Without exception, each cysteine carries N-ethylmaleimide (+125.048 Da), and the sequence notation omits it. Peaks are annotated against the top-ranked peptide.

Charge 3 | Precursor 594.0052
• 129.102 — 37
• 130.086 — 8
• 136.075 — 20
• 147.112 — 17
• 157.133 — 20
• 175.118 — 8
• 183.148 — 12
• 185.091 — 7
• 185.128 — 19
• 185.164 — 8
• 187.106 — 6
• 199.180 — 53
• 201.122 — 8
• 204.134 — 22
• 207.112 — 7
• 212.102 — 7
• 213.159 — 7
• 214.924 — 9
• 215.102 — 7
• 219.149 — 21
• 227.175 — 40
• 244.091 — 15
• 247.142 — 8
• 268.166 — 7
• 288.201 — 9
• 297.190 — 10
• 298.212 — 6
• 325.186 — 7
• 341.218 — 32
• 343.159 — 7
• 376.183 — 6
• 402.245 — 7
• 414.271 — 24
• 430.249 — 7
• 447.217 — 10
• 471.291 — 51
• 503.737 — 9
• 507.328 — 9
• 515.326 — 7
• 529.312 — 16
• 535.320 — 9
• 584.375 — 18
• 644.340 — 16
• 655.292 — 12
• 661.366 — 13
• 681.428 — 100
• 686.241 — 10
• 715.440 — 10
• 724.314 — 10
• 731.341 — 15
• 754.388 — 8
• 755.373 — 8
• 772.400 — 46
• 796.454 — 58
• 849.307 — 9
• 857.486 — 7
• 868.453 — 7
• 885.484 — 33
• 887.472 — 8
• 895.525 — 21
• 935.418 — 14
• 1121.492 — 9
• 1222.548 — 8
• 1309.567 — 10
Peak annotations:
mz,ion
147.112,y1
414.271,y4
471.291,y5
584.375,y6
681.428,y7
341.218,y7(2+)
796.454,y8
895.525,y9
430.249,b4
529.312,b5
644.340,b6
772.400,b7
885.484,b8
129.102,y1-H2O
130.086,y1-NH3
207.112,b4-NH3(2+)
754.388,b7-H2O
755.373,b7-NH3
868.453,b8-NH3
857.486,a8
185.164,internal-LV-CO
187.106,internal-VD-CO
212.102,internal-GPG
213.159,internal-LV
215.102,internal-VD
244.091,internal-DQ
268.166,internal-PLG
325.186,internal-LGPG
343.159,internal-VDQ
535.320,internal-PLGPGI
Plausible peptides:
1) KMGLVDQLVDPLGPGIK [high, 98%]
Share of listed intensity explained: 57%
Bonds covered: 11 of 16
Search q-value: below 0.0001
Protein's organism: Rattus norvegicus
Order taken from the database: K1-L4, P14-I16

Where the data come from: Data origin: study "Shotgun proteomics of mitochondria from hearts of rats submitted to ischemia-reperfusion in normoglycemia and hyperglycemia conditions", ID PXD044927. Organism: Rattus norvegicus. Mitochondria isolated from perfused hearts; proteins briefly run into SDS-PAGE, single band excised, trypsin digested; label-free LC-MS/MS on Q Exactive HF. Conditions of this sample: material: cardiac mitochondria; treatment: ex vivo ischemia-reperfusion; medium: hyperglycemic Krebs-Henseleit buffer. Protease used: trypsin. The measurements were made on Q Exactive HF.